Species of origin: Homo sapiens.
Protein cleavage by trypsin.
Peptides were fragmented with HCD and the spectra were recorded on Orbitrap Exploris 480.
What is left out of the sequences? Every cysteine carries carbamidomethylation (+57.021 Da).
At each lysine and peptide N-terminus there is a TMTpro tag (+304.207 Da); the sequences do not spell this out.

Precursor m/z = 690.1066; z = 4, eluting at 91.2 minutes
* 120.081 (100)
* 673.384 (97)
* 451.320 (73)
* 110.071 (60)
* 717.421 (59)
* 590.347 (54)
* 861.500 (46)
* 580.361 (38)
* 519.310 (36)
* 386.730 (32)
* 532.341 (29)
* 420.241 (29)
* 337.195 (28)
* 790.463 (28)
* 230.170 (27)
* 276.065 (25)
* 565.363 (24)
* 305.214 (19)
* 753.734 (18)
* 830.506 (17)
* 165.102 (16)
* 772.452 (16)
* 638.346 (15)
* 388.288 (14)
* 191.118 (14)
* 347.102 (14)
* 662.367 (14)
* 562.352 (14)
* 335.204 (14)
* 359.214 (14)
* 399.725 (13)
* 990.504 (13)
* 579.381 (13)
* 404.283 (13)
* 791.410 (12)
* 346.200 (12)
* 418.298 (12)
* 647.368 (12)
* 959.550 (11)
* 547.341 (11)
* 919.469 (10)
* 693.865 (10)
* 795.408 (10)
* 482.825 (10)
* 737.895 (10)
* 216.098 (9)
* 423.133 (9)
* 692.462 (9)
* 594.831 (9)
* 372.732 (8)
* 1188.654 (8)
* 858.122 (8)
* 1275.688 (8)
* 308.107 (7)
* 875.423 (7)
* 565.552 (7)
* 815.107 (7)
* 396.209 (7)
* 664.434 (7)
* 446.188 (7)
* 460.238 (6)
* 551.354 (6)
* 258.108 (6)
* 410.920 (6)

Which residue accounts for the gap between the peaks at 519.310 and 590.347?
The gap comes to 71.037. The residue that fits is alanine (A), residue mass 71.037.

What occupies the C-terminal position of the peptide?
Lysine [K].

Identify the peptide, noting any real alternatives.
* DVATVAFCDAQSTQEIHEK [secure, 99%]

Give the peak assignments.
imm. H 110.071
imm. F 120.081
internal-QS 216.098
internal-QE 258.108
internal-CD 276.065
cleaved tag 305.214
internal-FC 308.107
internal-CDA 347.102
y3++ 359.214
b1 420.241
internal-FCD 423.133
internal-STQE 446.188
y1 451.320
b2 519.310
a3 562.352
y2 580.361
b3 590.347
y7++ 594.831
y8++ 638.346
b4-H2O 673.384
y9-NH3++ 693.865
y3 717.421
y10++ 737.895
b5-H2O 772.452
b5 790.463
y11++ 795.408
y4 830.506
b6 861.500
y12++ 875.423
y5 959.550
y7 1188.654
y8 1275.688
Likely co-fragmented peptide: IEDEQALGSQLQK (3+, m/z 689.72): b2 547.341, y2 579.381, b3 662.367, y3 692.462, b4 791.410, b5 919.469, b6 990.504